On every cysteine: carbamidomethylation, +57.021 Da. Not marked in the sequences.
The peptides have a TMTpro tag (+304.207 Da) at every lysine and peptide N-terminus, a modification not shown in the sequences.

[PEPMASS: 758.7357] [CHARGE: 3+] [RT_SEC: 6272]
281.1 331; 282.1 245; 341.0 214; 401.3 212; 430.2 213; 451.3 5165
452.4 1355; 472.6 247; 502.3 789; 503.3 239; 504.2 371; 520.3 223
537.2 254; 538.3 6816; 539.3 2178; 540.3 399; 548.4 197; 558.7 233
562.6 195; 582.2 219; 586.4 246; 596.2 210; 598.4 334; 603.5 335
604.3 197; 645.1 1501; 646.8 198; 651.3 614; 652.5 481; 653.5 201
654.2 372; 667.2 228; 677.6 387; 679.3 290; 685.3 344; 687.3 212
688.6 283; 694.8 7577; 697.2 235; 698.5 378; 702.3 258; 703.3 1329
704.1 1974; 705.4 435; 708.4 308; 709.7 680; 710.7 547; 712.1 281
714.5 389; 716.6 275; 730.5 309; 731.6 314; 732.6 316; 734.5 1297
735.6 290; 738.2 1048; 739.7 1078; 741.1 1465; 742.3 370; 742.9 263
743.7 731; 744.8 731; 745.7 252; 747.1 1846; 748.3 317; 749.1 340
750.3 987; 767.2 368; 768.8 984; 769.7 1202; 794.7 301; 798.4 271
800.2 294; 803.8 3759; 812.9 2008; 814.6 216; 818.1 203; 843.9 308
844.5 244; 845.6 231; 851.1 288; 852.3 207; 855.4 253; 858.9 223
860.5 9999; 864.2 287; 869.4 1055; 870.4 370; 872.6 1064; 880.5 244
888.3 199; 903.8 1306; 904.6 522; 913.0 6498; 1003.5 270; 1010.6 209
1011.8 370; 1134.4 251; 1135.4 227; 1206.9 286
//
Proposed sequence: YSS[Phospho]PTTIATVMSLSK
Confidence: 70%
Next best: YS[Phospho]SPTTIATVMSLSK, 20%
These differ only in where the modification sits.
Protein match: Peroxisomal bifunctional enzyme (Ehhadh, Q9DBM2); Position in protein: 445-459; Precursor neutral mass: 2273.185 Da
Labelled peaks for the first candidate: 451.3 y1, 452.4 y1 isotope, 538.3 y2, 539.3 y2 isotope, 651.3 y3, 703.3 b10++, 738.2 y4, 768.8 b11++, 812.9 b12++, 860.5 y13++, 869.4 y5, 870.4 y5 isotope, 903.8 y14++ or b14-H2O++, 1134.4 b7, 1135.4 b7 isotope

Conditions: The biological source of the sample is Mus musculus. Urea lysis, reduction/alkylation, Lys-C/trypsin digestion, TMT16plex (heart, kidney) or TMT11plex (liver) labelling with pooled reference channel, Fe-NTA phosphopeptide enrichment; nanoLC on Orbitrap Eclipse/Lumos, SPS-MS3, FAIMS. The sample: strain: Collaborative Cross strains (mixed in multiplex); material: kidney; treatment: fasted 6 hours; extract: Fe-NTA phosphopeptide enrichment; multiplexed samples: male and female mice of 58 Collaborative Cross strains plus pooled reference. Enzyme used for proteolysis: trypsin. The fragmentation method was CID. MS2 resolution: low (0.5 m/z tolerance).